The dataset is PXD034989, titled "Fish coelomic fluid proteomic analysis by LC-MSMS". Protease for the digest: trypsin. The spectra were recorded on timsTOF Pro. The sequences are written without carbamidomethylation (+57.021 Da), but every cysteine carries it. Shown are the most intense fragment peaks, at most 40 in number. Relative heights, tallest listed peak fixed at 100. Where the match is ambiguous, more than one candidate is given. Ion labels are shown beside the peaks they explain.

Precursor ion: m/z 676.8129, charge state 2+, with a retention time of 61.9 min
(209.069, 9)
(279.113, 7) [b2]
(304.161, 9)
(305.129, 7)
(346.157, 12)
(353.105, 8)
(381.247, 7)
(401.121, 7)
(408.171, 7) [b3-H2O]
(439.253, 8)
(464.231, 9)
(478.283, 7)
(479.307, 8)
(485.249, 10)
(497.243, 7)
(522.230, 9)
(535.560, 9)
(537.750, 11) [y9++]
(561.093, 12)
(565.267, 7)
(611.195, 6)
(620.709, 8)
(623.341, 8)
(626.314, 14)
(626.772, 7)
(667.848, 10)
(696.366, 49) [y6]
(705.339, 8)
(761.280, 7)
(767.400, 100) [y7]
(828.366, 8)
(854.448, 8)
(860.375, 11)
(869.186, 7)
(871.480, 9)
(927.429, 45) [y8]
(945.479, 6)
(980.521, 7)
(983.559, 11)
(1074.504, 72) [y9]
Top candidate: FMFCAGYSTIR
Estimated probability: 90%
Precursor mass error: +4.4 ppm
Intensity explained: 51%
Bond coverage: 4 of 10
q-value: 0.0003
Measured neutral mass: 1351.611 Da
Order taken from the database: F1-M2, G6-R11